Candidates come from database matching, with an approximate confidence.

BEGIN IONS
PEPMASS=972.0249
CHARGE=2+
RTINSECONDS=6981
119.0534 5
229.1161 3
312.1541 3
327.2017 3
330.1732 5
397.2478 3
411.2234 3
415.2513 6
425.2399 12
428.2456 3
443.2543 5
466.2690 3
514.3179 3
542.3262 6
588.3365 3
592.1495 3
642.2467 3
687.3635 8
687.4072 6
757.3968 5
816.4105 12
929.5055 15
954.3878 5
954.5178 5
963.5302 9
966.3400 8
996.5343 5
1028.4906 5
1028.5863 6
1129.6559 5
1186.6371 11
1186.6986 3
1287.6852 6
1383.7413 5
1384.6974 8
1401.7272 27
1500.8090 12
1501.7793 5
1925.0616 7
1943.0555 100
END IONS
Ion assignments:
y8: 816.4105
y9: 929.5055
y10: 1028.5863
y12: 1186.6371
y13: 1287.6852
y14: 1401.7272
y15: 1500.8090
b2: 229.1161
b4: 443.2543
b5: 542.3262
b7: 757.3968
y14-H2O: 1383.7413
y14-NH3: 1384.6974
b3-H2O: 312.1541
b4-H2O: 425.2399
b10-H2O: 996.5343
a4: 415.2513
a5: 514.3179
prec-NH3++: 963.5302
internal IVN: 327.2017
internal TIVN: 428.2456
Peptide: EVTIVNTGTVLQ(+0.98)VGDGIAR - 90%
Modified residues: deamidation on Q12
Chemical formula: C83H143N23O30
Monoisotopic mass: 1942.0371 Da
Mass error: -1.0 ppm
Intensity explained: 47%
Bond coverage: 8 of 18
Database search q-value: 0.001
Source protein: ATP synthase subunit alpha, chloroplastic (atpA, P56757)
Location: 23-41
Organism: Arabidopsis thaliana
Precursor neutral mass: 1942.035 Da

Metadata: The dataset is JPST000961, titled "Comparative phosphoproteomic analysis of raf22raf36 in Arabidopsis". Organism of origin: Arabidopsis thaliana. Proteolysis: trypsin. The instrument was TripleTOF 5600.